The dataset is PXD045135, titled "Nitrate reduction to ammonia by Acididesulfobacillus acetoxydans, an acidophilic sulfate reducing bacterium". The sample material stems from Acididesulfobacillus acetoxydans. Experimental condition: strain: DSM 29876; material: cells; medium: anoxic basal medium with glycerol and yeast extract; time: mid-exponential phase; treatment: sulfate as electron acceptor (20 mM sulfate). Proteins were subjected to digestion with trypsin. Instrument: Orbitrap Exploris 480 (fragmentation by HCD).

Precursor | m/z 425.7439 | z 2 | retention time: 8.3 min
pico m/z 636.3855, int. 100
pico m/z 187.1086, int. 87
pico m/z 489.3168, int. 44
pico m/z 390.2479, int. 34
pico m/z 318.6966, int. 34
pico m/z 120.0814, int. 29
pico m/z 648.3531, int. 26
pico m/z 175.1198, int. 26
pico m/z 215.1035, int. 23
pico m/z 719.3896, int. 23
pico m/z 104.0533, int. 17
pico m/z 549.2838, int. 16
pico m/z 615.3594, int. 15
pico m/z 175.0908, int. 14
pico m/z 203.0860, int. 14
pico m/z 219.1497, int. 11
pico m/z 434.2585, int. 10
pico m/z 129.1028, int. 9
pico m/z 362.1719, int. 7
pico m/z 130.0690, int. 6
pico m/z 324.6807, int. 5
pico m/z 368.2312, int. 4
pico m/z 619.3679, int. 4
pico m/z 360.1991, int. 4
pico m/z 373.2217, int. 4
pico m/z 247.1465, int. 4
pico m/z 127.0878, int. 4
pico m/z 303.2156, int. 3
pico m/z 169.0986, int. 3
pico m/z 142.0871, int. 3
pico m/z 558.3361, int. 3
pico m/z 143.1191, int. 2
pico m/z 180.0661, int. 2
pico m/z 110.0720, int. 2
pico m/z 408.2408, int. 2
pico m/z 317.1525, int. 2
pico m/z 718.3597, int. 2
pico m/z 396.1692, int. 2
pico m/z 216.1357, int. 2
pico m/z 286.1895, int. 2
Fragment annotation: y1 at 175.1198 | y2 at 303.2156 | y3 at 390.2479 | y4 at 489.3168 | y5 at 636.3855 | y5^2 at 318.6966 | y6^2 at 368.2312 | b2 at 215.1035 | b3 at 362.1719 | y2-17 at 286.1895 | y3-17 at 373.2217 | a2 at 187.1086 | int(SK) at 216.1357 | int(VF-28) at 219.1497 | int(VF) at 247.1465 | immonium F at 120.0814
Sequences that fit:
- DVFVSKR: 0.99
PTMs: none
Calculated monoisotopic mass: 849.4709 Da
Explained intensity: 68%
Bond coverage: 6 of 6
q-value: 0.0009
From protein: Glycosyltransferase family 36 (DEACI_2088, A0A8S0WYD3)
Position in protein: 2189-2195
Residues whose order the peaks leave open: none